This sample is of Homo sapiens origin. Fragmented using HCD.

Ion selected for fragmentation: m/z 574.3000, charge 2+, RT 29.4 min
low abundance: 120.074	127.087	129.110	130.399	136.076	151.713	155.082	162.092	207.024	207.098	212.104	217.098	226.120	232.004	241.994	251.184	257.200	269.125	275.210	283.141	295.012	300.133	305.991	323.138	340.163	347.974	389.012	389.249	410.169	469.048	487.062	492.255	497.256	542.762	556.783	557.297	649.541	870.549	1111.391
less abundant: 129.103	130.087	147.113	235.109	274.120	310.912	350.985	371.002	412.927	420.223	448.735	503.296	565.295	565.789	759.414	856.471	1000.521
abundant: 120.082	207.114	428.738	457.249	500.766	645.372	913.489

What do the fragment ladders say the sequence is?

Precursor: m/z 574.3000; charge: 2+; neutral mass: 1146.585 Da.

Start at 19.018 (water plus a proton) and follow the y series from the C-terminus:
y1 147.113: +128.095 = K
y2 275.210: +128.097 = K
y3 389.249: +114.039 = N
y4 503.296: +114.047 = N
y6 645.372: +142.076 = maybe A + A
y7 759.414: +114.042 = N
y8 856.471: +97.057 = P
y9 913.489: +57.018 = G
y10 1000.521: +87.032 = S
MH+ exceeds the last y ion by 147.07, corresponding to F

From these steps alone: FSGPN[gap 142.076]NNKK.

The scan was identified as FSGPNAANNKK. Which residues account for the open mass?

142.076 Da is AA, whose residues add up to 142.074.
Total: 1146.578 Da calculated, 1146.585 Da from the precursor.

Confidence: almost certain, 99%
Ion assignments: y9^2 (457.249), Imm-F (120.082), y8^2 (428.738), y10^2 (500.766), y9 (913.489), a2 (207.114), y6 (645.372), y7 (759.414), y1-H2O (129.103), y8 (856.471), p-NH3^2 (565.789), y8-NH3^2 (420.223), y4 (503.296), b2 (235.109), y10 (1000.521), y9-NH3^2 (448.735), y1-NH3 (130.087), y1 (147.113), p-H2O^2 (565.295), b3-H2O (274.120), b2-H2O (217.098), y2 (275.210), GP internal (155.082), y10-NH3^2 (492.255), GP-CO internal (127.087), GPNA internal (340.163), y3 (389.249), GPN internal (269.125), PNA internal (283.141), PN internal (212.104), ANN internal (300.133), y2-H2O (257.200)